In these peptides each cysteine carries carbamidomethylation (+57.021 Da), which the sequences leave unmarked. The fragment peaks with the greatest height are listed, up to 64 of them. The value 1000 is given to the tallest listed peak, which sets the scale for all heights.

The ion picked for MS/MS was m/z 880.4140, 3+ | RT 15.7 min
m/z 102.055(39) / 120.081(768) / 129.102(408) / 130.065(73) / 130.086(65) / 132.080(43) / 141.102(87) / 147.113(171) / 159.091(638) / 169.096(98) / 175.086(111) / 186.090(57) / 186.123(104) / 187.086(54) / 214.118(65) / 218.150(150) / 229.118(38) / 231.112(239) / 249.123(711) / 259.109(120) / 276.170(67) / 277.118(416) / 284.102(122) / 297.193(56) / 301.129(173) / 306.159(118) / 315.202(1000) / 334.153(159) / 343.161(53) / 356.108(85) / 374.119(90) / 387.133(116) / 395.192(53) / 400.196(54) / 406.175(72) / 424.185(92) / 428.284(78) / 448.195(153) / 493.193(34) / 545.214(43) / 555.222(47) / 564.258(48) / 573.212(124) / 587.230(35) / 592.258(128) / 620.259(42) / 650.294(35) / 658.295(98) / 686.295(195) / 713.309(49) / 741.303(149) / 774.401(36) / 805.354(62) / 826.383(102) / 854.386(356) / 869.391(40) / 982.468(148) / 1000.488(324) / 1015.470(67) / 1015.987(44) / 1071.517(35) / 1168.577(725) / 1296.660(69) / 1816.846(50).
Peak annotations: 147.113 is y(1), 218.150 is y(2), 315.202 is y(3), 428.284 is y(4), 774.401 is y(6), 1000.488 is y(8), 1071.517 is y(9), 1168.577 is y(10), 1296.660 is y(11), 1816.846 is y(15), 1015.470 is y(17)^2, 277.118 is b(2), 424.185 is b(3), 129.102 is y(1)-H2O, 130.086 is y(1)-NH3, 297.193 is y(3)-H2O, 982.468 is y(8)-H2O, 259.109 is b(2)-H2O, 406.175 is b(3)-H2O, 592.258 is b(4)-H2O, 805.354 is b(6)-H2O, 102.055 is a(1), 249.123 is a(2), 141.102 is internal PA-CO, 169.096 is internal PA, 186.123 is internal NV-CO, 214.118 is internal NV, 229.118 is internal VE, 276.170 is internal FK, 301.129 is internal WN, 306.159 is internal FW-CO, 334.153 is internal FW, 343.161 is internal NVE, 356.108 is internal EED-H2O, 374.119 is internal EED, 387.133 is internal PEC, 395.192 is internal PAPE, 400.196 is internal WNV, 448.195 is internal FWN, 555.222 is internal PAPEC, 573.212 is internal PECW, 686.295 is internal PECWI, 741.303 is internal PAPECW, 120.081 is immonium F, 159.091 is immonium W
ID: EFFWNVEEDFKPAPECWIPAK, 99%
Modified residues: only the fixed ones; Molecular formula: C126H171N27O34S; Precursor error: -0.0 ppm; Neutral mass: 2638.220 Da; Order taken from the database: E1-F2, N5-V6, E7-F10, P14-E15, C16-W17

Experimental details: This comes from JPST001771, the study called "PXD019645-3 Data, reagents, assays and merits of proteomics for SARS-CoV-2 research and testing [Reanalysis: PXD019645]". Sample conditions: material: cells. Proteins were digested with trypsin. Spectrometer: Orbitrap Fusion Lumos.